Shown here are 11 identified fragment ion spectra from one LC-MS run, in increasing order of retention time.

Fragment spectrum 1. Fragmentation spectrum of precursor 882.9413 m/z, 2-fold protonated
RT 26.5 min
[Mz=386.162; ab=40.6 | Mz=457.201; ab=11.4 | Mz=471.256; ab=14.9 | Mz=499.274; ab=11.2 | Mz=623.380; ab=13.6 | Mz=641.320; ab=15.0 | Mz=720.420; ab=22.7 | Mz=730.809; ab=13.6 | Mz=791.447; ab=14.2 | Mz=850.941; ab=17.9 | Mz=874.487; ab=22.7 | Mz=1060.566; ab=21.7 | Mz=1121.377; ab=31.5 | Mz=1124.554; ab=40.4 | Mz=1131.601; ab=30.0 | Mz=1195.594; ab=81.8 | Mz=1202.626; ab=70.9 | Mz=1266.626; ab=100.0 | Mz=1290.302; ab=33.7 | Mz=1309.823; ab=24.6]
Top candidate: AAQDIAAADM(ox)APTHPIR [0.90]
Fragment ions:
[Mz=386.162; ab=40.6; assignment=b4 | Mz=457.201; ab=11.4; assignment=n/a | Mz=471.256; ab=14.9; assignment=n/a | Mz=499.274; ab=11.2; assignment=n/a | Mz=623.380; ab=13.6; assignment=n/a | Mz=641.320; ab=15.0; assignment=b7 | Mz=720.420; ab=22.7; assignment=y6 | Mz=730.809; ab=13.6; assignment=n/a | Mz=791.447; ab=14.2; assignment=y7 | Mz=850.941; ab=17.9; assignment=precursor-CH4SO++ | Mz=874.487; ab=22.7; assignment=y8-CH4SO | Mz=1060.566; ab=21.7; assignment=n/a | Mz=1121.377; ab=31.5; assignment=n/a | Mz=1124.554; ab=40.4; assignment=y10 | Mz=1131.601; ab=30.0; assignment=n/a | Mz=1195.594; ab=81.8; assignment=y11 | Mz=1202.626; ab=70.9; assignment=y12-CH4SO | Mz=1266.626; ab=100.0; assignment=y12 | Mz=1290.302; ab=33.7; assignment=n/a | Mz=1309.823; ab=24.6; assignment=n/a]

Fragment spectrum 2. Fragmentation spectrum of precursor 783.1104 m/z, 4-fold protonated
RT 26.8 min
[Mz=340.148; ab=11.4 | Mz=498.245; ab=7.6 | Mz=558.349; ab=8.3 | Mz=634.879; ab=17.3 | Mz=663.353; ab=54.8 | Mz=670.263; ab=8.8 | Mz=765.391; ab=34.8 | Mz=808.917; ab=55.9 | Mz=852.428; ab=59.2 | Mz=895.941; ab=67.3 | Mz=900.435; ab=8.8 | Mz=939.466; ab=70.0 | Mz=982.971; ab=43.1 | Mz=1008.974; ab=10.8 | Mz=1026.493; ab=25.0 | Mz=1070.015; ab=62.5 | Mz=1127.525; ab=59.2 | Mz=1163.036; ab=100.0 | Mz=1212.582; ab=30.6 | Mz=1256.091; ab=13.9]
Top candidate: EVESSSSVADSSSSSSSGFPESPNKDINRR [0.90]
Fragment ions:
[Mz=340.148; ab=11.4; assignment=b3-H2O | Mz=498.245; ab=7.6; assignment=n/a | Mz=558.349; ab=8.3; assignment=y4 | Mz=634.879; ab=17.3; assignment=n/a | Mz=663.353; ab=54.8; assignment=y11++ | Mz=670.263; ab=8.8; assignment=n/a | Mz=765.391; ab=34.8; assignment=y13++ | Mz=808.917; ab=55.9; assignment=y14++ | Mz=852.428; ab=59.2; assignment=y15++ | Mz=895.941; ab=67.3; assignment=y16++ | Mz=900.435; ab=8.8; assignment=n/a | Mz=939.466; ab=70.0; assignment=y17++ | Mz=982.971; ab=43.1; assignment=y18++ | Mz=1008.974; ab=10.8; assignment=n/a | Mz=1026.493; ab=25.0; assignment=y19++ | Mz=1070.015; ab=62.5; assignment=y20++ | Mz=1127.525; ab=59.2; assignment=y21++ | Mz=1163.036; ab=100.0; assignment=y22++ | Mz=1212.582; ab=30.6; assignment=y23++ | Mz=1256.091; ab=13.9; assignment=y24++]

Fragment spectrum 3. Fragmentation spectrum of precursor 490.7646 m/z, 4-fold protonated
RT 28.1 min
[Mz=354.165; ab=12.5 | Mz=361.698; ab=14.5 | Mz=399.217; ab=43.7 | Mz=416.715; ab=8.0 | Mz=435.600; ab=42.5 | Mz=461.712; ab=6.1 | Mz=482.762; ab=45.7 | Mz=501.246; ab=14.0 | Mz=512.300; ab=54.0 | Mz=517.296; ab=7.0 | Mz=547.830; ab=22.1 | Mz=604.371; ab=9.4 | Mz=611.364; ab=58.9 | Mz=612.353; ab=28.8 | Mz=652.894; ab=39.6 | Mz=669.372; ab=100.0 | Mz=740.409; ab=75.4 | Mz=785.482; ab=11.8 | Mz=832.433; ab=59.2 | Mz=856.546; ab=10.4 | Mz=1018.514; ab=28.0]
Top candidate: TVKSTPQSIWYGPDRPK [0.90]
Fragment ions:
[Mz=354.165; ab=12.5; assignment=n/a | Mz=361.698; ab=14.5; assignment=n/a | Mz=399.217; ab=43.7; assignment=b4-NH3 | Mz=416.715; ab=8.0; assignment=y7++ | Mz=435.600; ab=42.5; assignment=n/a | Mz=461.712; ab=6.1; assignment=n/a | Mz=482.762; ab=45.7; assignment=n/a | Mz=501.246; ab=14.0; assignment=y8-NH3++ | Mz=512.300; ab=54.0; assignment=n/a | Mz=517.296; ab=7.0; assignment=b5 | Mz=547.830; ab=22.1; assignment=n/a | Mz=604.371; ab=9.4; assignment=n/a | Mz=611.364; ab=58.9; assignment=n/a | Mz=612.353; ab=28.8; assignment=y5 | Mz=652.894; ab=39.6; assignment=n/a | Mz=669.372; ab=100.0; assignment=y6 | Mz=740.409; ab=75.4; assignment=n/a | Mz=785.482; ab=11.8; assignment=n/a | Mz=832.433; ab=59.2; assignment=y7 | Mz=856.546; ab=10.4; assignment=n/a | Mz=1018.514; ab=28.0; assignment=y8]

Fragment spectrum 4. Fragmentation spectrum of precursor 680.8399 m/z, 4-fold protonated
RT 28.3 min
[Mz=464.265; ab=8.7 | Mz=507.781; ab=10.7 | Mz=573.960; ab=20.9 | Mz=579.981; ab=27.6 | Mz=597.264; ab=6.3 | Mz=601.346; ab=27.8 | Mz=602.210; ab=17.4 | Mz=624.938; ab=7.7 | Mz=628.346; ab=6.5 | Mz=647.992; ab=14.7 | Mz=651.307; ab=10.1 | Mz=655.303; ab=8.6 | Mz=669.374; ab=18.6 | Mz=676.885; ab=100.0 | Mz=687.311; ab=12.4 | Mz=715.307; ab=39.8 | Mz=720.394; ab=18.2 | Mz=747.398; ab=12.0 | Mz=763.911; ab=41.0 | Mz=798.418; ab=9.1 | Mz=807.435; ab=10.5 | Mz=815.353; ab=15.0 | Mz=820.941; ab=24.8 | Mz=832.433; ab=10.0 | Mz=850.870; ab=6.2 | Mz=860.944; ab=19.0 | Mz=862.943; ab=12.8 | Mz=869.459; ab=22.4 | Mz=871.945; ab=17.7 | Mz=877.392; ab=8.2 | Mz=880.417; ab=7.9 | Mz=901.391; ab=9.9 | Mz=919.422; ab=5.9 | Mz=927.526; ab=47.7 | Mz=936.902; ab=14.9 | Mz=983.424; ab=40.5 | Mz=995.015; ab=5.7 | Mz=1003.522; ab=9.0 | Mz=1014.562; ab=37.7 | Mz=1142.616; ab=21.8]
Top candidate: M(ox)TDTHIPGNPNSSPIQSPTKPESLR [0.90]
Fragment ions:
[Mz=464.265; ab=8.7; assignment=y8++ | Mz=507.781; ab=10.7; assignment=y9++ | Mz=573.960; ab=20.9; assignment=n/a | Mz=579.981; ab=27.6; assignment=y16+++ | Mz=597.264; ab=6.3; assignment=n/a | Mz=601.346; ab=27.8; assignment=n/a | Mz=602.210; ab=17.4; assignment=n/a | Mz=624.938; ab=7.7; assignment=n/a | Mz=628.346; ab=6.5; assignment=y11++ | Mz=647.992; ab=14.7; assignment=n/a | Mz=651.307; ab=10.1; assignment=b6-CH4SO | Mz=655.303; ab=8.6; assignment=n/a | Mz=669.374; ab=18.6; assignment=n/a | Mz=676.885; ab=100.0; assignment=y12++ | Mz=687.311; ab=12.4; assignment=a6 | Mz=715.307; ab=39.8; assignment=b6 | Mz=720.394; ab=18.2; assignment=y13++ | Mz=747.398; ab=12.0; assignment=n/a | Mz=763.911; ab=41.0; assignment=y14++ | Mz=798.418; ab=9.1; assignment=n/a | Mz=807.435; ab=10.5; assignment=n/a | Mz=815.353; ab=15.0; assignment=n/a | Mz=820.941; ab=24.8; assignment=y15++ | Mz=832.433; ab=10.0; assignment=n/a | Mz=850.870; ab=6.2; assignment=n/a | Mz=860.944; ab=19.0; assignment=y16-NH3++ | Mz=862.943; ab=12.8; assignment=n/a | Mz=869.459; ab=22.4; assignment=y16++ | Mz=871.945; ab=17.7; assignment=n/a | Mz=877.392; ab=8.2; assignment=n/a | Mz=880.417; ab=7.9; assignment=n/a | Mz=901.391; ab=9.9; assignment=n/a | Mz=919.422; ab=5.9; assignment=b9-CH4SO | Mz=927.526; ab=47.7; assignment=y8 | Mz=936.902; ab=14.9; assignment=n/a | Mz=983.424; ab=40.5; assignment=b9 | Mz=995.015; ab=5.7; assignment=y19-NH3++ | Mz=1003.522; ab=9.0; assignment=y19++ | Mz=1014.562; ab=37.7; assignment=y9 | Mz=1142.616; ab=21.8; assignment=y10]

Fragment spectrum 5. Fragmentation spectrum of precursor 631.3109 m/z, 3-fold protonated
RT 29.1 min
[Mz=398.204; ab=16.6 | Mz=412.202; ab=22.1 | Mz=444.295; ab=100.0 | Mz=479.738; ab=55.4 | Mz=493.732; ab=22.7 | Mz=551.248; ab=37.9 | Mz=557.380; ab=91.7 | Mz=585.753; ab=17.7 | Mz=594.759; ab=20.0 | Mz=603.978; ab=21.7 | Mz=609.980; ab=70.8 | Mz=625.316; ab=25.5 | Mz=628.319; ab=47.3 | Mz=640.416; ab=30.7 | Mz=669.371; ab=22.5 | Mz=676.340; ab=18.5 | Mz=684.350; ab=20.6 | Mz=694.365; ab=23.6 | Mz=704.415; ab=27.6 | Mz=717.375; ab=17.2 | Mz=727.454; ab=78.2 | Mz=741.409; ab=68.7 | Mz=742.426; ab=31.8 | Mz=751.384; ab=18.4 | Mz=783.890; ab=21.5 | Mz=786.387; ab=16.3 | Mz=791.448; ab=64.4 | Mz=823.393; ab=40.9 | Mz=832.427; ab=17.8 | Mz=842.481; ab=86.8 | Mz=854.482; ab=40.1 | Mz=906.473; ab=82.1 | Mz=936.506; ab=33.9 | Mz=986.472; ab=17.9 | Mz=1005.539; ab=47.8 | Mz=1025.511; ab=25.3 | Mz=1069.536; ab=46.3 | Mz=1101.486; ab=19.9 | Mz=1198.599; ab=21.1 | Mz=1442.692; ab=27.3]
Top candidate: HALKDEEYDSM(ox)LGIVR [0.90]
Fragment ions:
[Mz=398.204; ab=16.6; assignment=n/a | Mz=412.202; ab=22.1; assignment=b7++ | Mz=444.295; ab=100.0; assignment=y4 | Mz=479.738; ab=55.4; assignment=n/a | Mz=493.732; ab=22.7; assignment=b8++ | Mz=551.248; ab=37.9; assignment=b9++ | Mz=557.380; ab=91.7; assignment=y5 | Mz=585.753; ab=17.7; assignment=b10-H2O++ | Mz=594.759; ab=20.0; assignment=b10++ | Mz=603.978; ab=21.7; assignment=n/a | Mz=609.980; ab=70.8; assignment=precursor-CH4SO+++ | Mz=625.316; ab=25.5; assignment=precursor-H2O+++ | Mz=628.319; ab=47.3; assignment=n/a | Mz=640.416; ab=30.7; assignment=y6-CH4SO | Mz=669.371; ab=22.5; assignment=n/a | Mz=676.340; ab=18.5; assignment=b6-H2O | Mz=684.350; ab=20.6; assignment=n/a | Mz=694.365; ab=23.6; assignment=b6 | Mz=704.415; ab=27.6; assignment=y6 | Mz=717.375; ab=17.2; assignment=n/a | Mz=727.454; ab=78.2; assignment=n/a | Mz=741.409; ab=68.7; assignment=n/a | Mz=742.426; ab=31.8; assignment=n/a | Mz=751.384; ab=18.4; assignment=n/a | Mz=783.890; ab=21.5; assignment=n/a | Mz=786.387; ab=16.3; assignment=n/a | Mz=791.448; ab=64.4; assignment=y7 | Mz=823.393; ab=40.9; assignment=b7 | Mz=832.427; ab=17.8; assignment=n/a | Mz=842.481; ab=86.8; assignment=y8-CH4SO | Mz=854.482; ab=40.1; assignment=n/a | Mz=906.473; ab=82.1; assignment=y8 | Mz=936.506; ab=33.9; assignment=n/a | Mz=986.472; ab=17.9; assignment=b8 | Mz=1005.539; ab=47.8; assignment=y9-CH4SO | Mz=1025.511; ab=25.3; assignment=n/a | Mz=1069.536; ab=46.3; assignment=y9 | Mz=1101.486; ab=19.9; assignment=b9 | Mz=1198.599; ab=21.1; assignment=y10 | Mz=1442.692; ab=27.3; assignment=n/a]

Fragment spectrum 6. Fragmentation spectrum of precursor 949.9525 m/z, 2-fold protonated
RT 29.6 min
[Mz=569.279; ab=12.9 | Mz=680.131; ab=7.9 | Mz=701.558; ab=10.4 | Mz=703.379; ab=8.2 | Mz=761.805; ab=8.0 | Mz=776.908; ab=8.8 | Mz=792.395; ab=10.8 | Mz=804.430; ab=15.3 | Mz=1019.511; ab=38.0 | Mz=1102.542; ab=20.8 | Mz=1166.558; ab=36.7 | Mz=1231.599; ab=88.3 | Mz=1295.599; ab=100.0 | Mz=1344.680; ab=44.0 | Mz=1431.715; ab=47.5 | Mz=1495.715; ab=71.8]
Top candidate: FANASIEM(ox)SQTQESAIR [0.90]
Fragment ions:
[Mz=569.279; ab=12.9; assignment=n/a | Mz=680.131; ab=7.9; assignment=n/a | Mz=701.558; ab=10.4; assignment=n/a | Mz=703.379; ab=8.2; assignment=y6 | Mz=761.805; ab=8.0; assignment=n/a | Mz=776.908; ab=8.8; assignment=n/a | Mz=792.395; ab=10.8; assignment=n/a | Mz=804.430; ab=15.3; assignment=y7 | Mz=1019.511; ab=38.0; assignment=y9 | Mz=1102.542; ab=20.8; assignment=n/a | Mz=1166.558; ab=36.7; assignment=y10 | Mz=1231.599; ab=88.3; assignment=y11-CH4SO | Mz=1295.599; ab=100.0; assignment=y11 | Mz=1344.680; ab=44.0; assignment=y12-CH4SO | Mz=1431.715; ab=47.5; assignment=y13-CH4SO | Mz=1495.715; ab=71.8; assignment=y13]

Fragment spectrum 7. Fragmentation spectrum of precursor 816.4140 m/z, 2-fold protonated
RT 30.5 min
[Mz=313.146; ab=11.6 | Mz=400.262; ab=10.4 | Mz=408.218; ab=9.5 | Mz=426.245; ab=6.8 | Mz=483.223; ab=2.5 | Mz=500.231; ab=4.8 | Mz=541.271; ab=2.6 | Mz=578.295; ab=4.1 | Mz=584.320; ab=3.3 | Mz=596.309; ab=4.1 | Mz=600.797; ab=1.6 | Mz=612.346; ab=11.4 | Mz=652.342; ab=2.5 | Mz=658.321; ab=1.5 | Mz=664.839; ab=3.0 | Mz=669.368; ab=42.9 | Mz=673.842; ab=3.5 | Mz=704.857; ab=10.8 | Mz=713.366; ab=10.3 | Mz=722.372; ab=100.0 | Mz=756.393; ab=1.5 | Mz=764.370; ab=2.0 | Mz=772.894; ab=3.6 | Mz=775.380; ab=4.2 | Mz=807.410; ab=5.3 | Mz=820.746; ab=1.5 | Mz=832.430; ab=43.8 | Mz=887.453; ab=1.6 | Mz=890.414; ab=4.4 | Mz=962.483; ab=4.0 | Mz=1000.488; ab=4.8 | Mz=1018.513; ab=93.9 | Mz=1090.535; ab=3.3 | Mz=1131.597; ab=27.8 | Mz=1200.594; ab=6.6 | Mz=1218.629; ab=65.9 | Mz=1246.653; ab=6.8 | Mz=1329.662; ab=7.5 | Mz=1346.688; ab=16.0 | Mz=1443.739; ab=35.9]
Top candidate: STPQSIWYGPDRPK [0.99]
Fragment ions:
[Mz=313.146; ab=11.6; assignment=n/a | Mz=400.262; ab=10.4; assignment=y3 | Mz=408.218; ab=9.5; assignment=n/a | Mz=426.245; ab=6.8; assignment=n/a | Mz=483.223; ab=2.5; assignment=b5-H2O | Mz=500.231; ab=4.8; assignment=n/a | Mz=541.271; ab=2.6; assignment=n/a | Mz=578.295; ab=4.1; assignment=n/a | Mz=584.320; ab=3.3; assignment=n/a | Mz=596.309; ab=4.1; assignment=b6-H2O | Mz=600.797; ab=1.6; assignment=n/a | Mz=612.346; ab=11.4; assignment=y5 | Mz=652.342; ab=2.5; assignment=y6-NH3 | Mz=658.321; ab=1.5; assignment=n/a | Mz=664.839; ab=3.0; assignment=y11-H2O++ | Mz=669.368; ab=42.9; assignment=y6 | Mz=673.842; ab=3.5; assignment=y11++ | Mz=704.857; ab=10.8; assignment=n/a | Mz=713.366; ab=10.3; assignment=y12-H2O++ | Mz=722.372; ab=100.0; assignment=y12++ | Mz=756.393; ab=1.5; assignment=n/a | Mz=764.370; ab=2.0; assignment=n/a | Mz=772.894; ab=3.6; assignment=y13++ | Mz=775.380; ab=4.2; assignment=internal PQSIWY | Mz=807.410; ab=5.3; assignment=precursor-H2O++ | Mz=820.746; ab=1.5; assignment=n/a | Mz=832.430; ab=43.8; assignment=y7 | Mz=887.453; ab=1.6; assignment=n/a | Mz=890.414; ab=4.4; assignment=n/a | Mz=962.483; ab=4.0; assignment=n/a | Mz=1000.488; ab=4.8; assignment=n/a | Mz=1018.513; ab=93.9; assignment=y8 | Mz=1090.535; ab=3.3; assignment=n/a | Mz=1131.597; ab=27.8; assignment=y9 | Mz=1200.594; ab=6.6; assignment=n/a | Mz=1218.629; ab=65.9; assignment=y10 | Mz=1246.653; ab=6.8; assignment=n/a | Mz=1329.662; ab=7.5; assignment=y11-NH3 | Mz=1346.688; ab=16.0; assignment=y11 | Mz=1443.739; ab=35.9; assignment=y12]

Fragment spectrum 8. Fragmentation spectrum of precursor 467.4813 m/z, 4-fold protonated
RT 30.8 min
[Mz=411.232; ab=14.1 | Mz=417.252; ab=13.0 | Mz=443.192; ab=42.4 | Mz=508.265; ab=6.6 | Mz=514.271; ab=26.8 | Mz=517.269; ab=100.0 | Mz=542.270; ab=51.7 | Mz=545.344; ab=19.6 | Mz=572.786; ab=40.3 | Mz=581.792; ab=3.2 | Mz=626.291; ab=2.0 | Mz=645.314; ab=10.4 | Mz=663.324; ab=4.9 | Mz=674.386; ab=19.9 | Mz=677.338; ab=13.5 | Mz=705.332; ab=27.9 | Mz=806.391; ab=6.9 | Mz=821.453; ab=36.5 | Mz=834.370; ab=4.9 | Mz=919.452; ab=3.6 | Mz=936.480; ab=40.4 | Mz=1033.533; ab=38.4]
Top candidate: NRDGVYEPDFEKLER [0.99]
Fragment ions:
[Mz=411.232; ab=14.1; assignment=y6++ | Mz=417.252; ab=13.0; assignment=y3 | Mz=443.192; ab=42.4; assignment=n/a | Mz=508.265; ab=6.6; assignment=y8-H2O++ | Mz=514.271; ab=26.8; assignment=a5 | Mz=517.269; ab=100.0; assignment=y8++ | Mz=542.270; ab=51.7; assignment=b5 | Mz=545.344; ab=19.6; assignment=y4 | Mz=572.786; ab=40.3; assignment=y9-H2O++ | Mz=581.792; ab=3.2; assignment=y9++ | Mz=626.291; ab=2.0; assignment=n/a | Mz=645.314; ab=10.4; assignment=n/a | Mz=663.324; ab=4.9; assignment=y10++ | Mz=674.386; ab=19.9; assignment=y5 | Mz=677.338; ab=13.5; assignment=a6 | Mz=705.332; ab=27.9; assignment=b6 | Mz=806.391; ab=6.9; assignment=n/a | Mz=821.453; ab=36.5; assignment=y6 | Mz=834.370; ab=4.9; assignment=b7 | Mz=919.452; ab=3.6; assignment=y7-NH3 | Mz=936.480; ab=40.4; assignment=y7 | Mz=1033.533; ab=38.4; assignment=y8]

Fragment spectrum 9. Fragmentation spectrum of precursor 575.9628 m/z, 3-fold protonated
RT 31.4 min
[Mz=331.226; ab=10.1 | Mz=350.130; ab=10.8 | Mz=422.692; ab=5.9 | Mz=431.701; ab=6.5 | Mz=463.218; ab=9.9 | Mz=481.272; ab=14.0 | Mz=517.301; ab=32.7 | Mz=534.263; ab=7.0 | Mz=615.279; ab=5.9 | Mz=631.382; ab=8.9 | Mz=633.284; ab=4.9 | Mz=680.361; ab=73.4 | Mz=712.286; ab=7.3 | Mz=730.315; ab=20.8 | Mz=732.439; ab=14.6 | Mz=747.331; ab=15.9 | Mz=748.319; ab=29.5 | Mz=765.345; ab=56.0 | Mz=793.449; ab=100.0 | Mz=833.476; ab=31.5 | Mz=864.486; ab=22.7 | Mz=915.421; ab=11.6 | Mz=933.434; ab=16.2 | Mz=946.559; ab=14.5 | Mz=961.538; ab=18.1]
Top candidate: EKYETNPALYGELAK [0.90]
Fragment ions:
[Mz=331.226; ab=10.1; assignment=n/a | Mz=350.130; ab=10.8; assignment=n/a | Mz=422.692; ab=5.9; assignment=b7-H2O++ | Mz=431.701; ab=6.5; assignment=b7++ | Mz=463.218; ab=9.9; assignment=internal LYGE | Mz=481.272; ab=14.0; assignment=y9++ | Mz=517.301; ab=32.7; assignment=y5 | Mz=534.263; ab=7.0; assignment=n/a | Mz=615.279; ab=5.9; assignment=n/a | Mz=631.382; ab=8.9; assignment=n/a | Mz=633.284; ab=4.9; assignment=b5-H2O | Mz=680.361; ab=73.4; assignment=y6 | Mz=712.286; ab=7.3; assignment=n/a | Mz=730.315; ab=20.8; assignment=n/a | Mz=732.439; ab=14.6; assignment=n/a | Mz=747.331; ab=15.9; assignment=b6-H2O | Mz=748.319; ab=29.5; assignment=b6-NH3 | Mz=765.345; ab=56.0; assignment=b6 | Mz=793.449; ab=100.0; assignment=y7 | Mz=833.476; ab=31.5; assignment=n/a | Mz=864.486; ab=22.7; assignment=y8 | Mz=915.421; ab=11.6; assignment=b8-H2O | Mz=933.434; ab=16.2; assignment=b8 | Mz=946.559; ab=14.5; assignment=n/a | Mz=961.538; ab=18.1; assignment=y9]

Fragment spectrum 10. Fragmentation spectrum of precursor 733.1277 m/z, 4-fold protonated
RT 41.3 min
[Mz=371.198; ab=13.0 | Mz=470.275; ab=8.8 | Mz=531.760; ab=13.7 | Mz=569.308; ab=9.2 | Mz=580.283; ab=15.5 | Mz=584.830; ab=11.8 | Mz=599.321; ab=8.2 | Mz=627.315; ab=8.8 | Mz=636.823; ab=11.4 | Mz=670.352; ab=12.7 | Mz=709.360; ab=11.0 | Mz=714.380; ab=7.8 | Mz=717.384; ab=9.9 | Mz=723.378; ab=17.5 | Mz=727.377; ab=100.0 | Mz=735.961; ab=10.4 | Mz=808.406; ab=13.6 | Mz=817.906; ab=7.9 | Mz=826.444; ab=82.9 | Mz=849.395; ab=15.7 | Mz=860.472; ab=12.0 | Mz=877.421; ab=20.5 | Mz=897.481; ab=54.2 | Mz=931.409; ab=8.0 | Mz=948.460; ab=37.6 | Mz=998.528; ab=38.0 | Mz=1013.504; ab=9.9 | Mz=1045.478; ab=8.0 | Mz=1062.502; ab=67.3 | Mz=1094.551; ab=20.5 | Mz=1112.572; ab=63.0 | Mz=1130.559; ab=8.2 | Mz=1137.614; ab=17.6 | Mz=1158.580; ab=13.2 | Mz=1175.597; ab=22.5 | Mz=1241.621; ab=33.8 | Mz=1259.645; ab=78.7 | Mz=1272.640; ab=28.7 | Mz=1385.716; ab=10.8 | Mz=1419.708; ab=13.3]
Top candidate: GDLLNASYYHIVNPLFNTAVGAEVSHK [0.90]
Fragment ions:
[Mz=371.198; ab=13.0; assignment=y3 | Mz=470.275; ab=8.8; assignment=y4 | Mz=531.760; ab=13.7; assignment=n/a | Mz=569.308; ab=9.2; assignment=n/a | Mz=580.283; ab=15.5; assignment=n/a | Mz=584.830; ab=11.8; assignment=n/a | Mz=599.321; ab=8.2; assignment=y5 | Mz=627.315; ab=8.8; assignment=n/a | Mz=636.823; ab=11.4; assignment=n/a | Mz=670.352; ab=12.7; assignment=y6 | Mz=709.360; ab=11.0; assignment=y7-H2O | Mz=714.380; ab=7.8; assignment=n/a | Mz=717.384; ab=9.9; assignment=n/a | Mz=723.378; ab=17.5; assignment=n/a | Mz=727.377; ab=100.0; assignment=y7 | Mz=735.961; ab=10.4; assignment=n/a | Mz=808.406; ab=13.6; assignment=n/a | Mz=817.906; ab=7.9; assignment=n/a | Mz=826.444; ab=82.9; assignment=y8 | Mz=849.395; ab=15.7; assignment=n/a | Mz=860.472; ab=12.0; assignment=n/a | Mz=877.421; ab=20.5; assignment=n/a | Mz=897.481; ab=54.2; assignment=y9 | Mz=931.409; ab=8.0; assignment=n/a | Mz=948.460; ab=37.6; assignment=n/a | Mz=998.528; ab=38.0; assignment=y10 | Mz=1013.504; ab=9.9; assignment=n/a | Mz=1045.478; ab=8.0; assignment=n/a | Mz=1062.502; ab=67.3; assignment=n/a | Mz=1094.551; ab=20.5; assignment=y11-H2O | Mz=1112.572; ab=63.0; assignment=y11 | Mz=1130.559; ab=8.2; assignment=b21++ | Mz=1137.614; ab=17.6; assignment=n/a | Mz=1158.580; ab=13.2; assignment=n/a | Mz=1175.597; ab=22.5; assignment=n/a | Mz=1241.621; ab=33.8; assignment=y12-H2O | Mz=1259.645; ab=78.7; assignment=y12 | Mz=1272.640; ab=28.7; assignment=n/a | Mz=1385.716; ab=10.8; assignment=n/a | Mz=1419.708; ab=13.3; assignment=n/a]

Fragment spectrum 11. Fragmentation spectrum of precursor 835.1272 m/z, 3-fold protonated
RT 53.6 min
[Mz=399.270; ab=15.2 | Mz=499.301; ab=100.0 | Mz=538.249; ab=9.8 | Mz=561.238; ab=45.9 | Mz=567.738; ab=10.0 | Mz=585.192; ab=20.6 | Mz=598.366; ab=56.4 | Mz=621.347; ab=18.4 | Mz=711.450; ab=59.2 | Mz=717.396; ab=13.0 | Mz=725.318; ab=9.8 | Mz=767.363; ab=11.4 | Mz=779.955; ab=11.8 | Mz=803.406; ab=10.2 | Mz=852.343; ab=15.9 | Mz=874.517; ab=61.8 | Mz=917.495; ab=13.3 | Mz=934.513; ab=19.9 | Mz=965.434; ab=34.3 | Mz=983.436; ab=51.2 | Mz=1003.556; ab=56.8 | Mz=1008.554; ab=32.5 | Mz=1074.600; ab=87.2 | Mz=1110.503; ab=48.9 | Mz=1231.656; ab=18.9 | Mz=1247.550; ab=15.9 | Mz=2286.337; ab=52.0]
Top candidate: FFINVLAEPAEVVAEYLVPNIR [0.90]
Fragment ions:
[Mz=399.270; ab=15.2; assignment=n/a | Mz=499.301; ab=100.0; assignment=y4 | Mz=538.249; ab=9.8; assignment=n/a | Mz=561.238; ab=45.9; assignment=n/a | Mz=567.738; ab=10.0; assignment=n/a | Mz=585.192; ab=20.6; assignment=n/a | Mz=598.366; ab=56.4; assignment=y5 | Mz=621.347; ab=18.4; assignment=b5 | Mz=711.450; ab=59.2; assignment=y6 | Mz=717.396; ab=13.0; assignment=b6-NH3 | Mz=725.318; ab=9.8; assignment=n/a | Mz=767.363; ab=11.4; assignment=n/a | Mz=779.955; ab=11.8; assignment=n/a | Mz=803.406; ab=10.2; assignment=n/a | Mz=852.343; ab=15.9; assignment=n/a | Mz=874.517; ab=61.8; assignment=y7 | Mz=917.495; ab=13.3; assignment=b8-NH3 | Mz=934.513; ab=19.9; assignment=b8 | Mz=965.434; ab=34.3; assignment=n/a | Mz=983.436; ab=51.2; assignment=n/a | Mz=1003.556; ab=56.8; assignment=y8 | Mz=1008.554; ab=32.5; assignment=n/a | Mz=1074.600; ab=87.2; assignment=y9 | Mz=1110.503; ab=48.9; assignment=n/a | Mz=1231.656; ab=18.9; assignment=b11 | Mz=1247.550; ab=15.9; assignment=n/a | Mz=2286.337; ab=52.0; assignment=n/a]

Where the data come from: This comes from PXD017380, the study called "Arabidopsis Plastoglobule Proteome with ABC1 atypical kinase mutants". The biological material was derived from Arabidopsis thaliana. Sample conditions: strain: Col-0; time: 2.5 weeks growth; medium: soil, 16 hour photoperiod. The peptides come from proteins digested with trypsin. Mass spectrometer used: Q Exactive.